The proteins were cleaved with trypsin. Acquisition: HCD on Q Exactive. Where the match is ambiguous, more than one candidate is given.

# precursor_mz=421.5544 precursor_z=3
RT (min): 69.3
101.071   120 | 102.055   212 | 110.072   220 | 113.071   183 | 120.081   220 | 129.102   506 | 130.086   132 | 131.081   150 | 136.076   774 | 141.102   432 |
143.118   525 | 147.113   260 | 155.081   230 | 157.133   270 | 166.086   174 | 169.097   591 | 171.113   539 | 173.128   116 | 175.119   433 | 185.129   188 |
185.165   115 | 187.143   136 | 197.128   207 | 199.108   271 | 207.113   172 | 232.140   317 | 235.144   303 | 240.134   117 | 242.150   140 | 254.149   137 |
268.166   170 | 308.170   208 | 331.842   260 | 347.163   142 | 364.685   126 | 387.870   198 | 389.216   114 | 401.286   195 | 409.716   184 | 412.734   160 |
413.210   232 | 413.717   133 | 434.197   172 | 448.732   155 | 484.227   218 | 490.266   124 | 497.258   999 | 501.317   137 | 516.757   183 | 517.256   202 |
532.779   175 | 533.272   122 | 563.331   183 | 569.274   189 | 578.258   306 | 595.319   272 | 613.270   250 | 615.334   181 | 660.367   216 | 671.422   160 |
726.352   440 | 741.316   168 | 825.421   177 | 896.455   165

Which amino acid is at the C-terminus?
R = arginine.

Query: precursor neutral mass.
1261.641 Da, where the mass equals 3 times (m/z − 1.00728).

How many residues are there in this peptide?
Its length is 12 residues.

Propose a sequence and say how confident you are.
TPAPAVLEHDGR
Reliability: 0.99

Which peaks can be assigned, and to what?
102.055 → E immonium
110.072 → H immonium
171.113 → a2
175.119 → y1
199.108 → b2
232.140 → y2
240.134 → internal-APA
242.150 → a3
268.166 → internal-PAV
331.842 → y9(3+)
347.163 → y3
387.870 → y11(3+)
413.210 → y7(2+)
448.732 → y8(2+)
484.227 → y4
497.258 → y9(2+)
532.779 → y10(2+)
613.270 → y5
726.352 → y6
825.421 → y7
896.455 → y8